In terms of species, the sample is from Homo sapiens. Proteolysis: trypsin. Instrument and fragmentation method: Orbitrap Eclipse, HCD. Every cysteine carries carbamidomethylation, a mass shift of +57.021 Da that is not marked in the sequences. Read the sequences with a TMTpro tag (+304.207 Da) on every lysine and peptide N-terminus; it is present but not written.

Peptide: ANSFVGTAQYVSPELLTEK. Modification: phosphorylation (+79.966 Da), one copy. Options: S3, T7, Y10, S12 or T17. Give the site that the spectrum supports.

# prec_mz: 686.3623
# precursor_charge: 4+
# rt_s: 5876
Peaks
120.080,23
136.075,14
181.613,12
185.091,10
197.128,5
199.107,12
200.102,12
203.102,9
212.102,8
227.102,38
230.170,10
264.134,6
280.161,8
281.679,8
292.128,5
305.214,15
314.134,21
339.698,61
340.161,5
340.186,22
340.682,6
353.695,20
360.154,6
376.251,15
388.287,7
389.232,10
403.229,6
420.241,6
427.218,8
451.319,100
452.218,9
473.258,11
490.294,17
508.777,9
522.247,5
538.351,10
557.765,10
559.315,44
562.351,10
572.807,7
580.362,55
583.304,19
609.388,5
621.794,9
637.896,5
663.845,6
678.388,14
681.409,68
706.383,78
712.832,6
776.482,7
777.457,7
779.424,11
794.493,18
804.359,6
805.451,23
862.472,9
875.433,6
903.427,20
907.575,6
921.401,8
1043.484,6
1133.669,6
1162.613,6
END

It sits on S3: ANS[+79.9663]FVGTAQYVSPELLTEK. S3, not T7, is consistent with b4+ at 804.359 and b5+ at 903.427. A modification at S3 accounts for b4+ at 804.359 and b5+ at 903.427, whereas one at Y10 does not. What is seen for b4+ at 804.359 and b5+ at 903.427 fits S3 and does not fit S12.

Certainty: firm
What each peak is: 120.080 = imm. F, 136.075 = imm. Y, 185.091 = internal SP, 199.107 = internal PE-CO, 200.102 = internal AQ, 227.102 = internal PE, 264.134 = internal QY-CO, 281.679 = y2-H2O++, 292.128 = internal QY, 305.214 = cleaved tag, 314.134 = internal SPE, 340.186 = internal PEL, 376.251 = b1+, 427.218 = internal SPEL, 451.319 = y1+, 490.294 = b2+, 559.315 = b3-H3PO4+, 562.351 = y2-H2O+, 580.362 = y2+, 681.409 = y3+, 706.383 = b4-H3PO4+, 776.482 = y4-H2O+, 794.493 = y4+, 804.359 = b4+, 805.451 = b5-H3PO4+, 862.472 = b6-H3PO4+, 875.433 = a5+, 903.427 = b5+, 907.575 = y5+, 1043.484 = b7-H2O+, 1133.669 = y7+, 1162.613 = b9-H3PO4+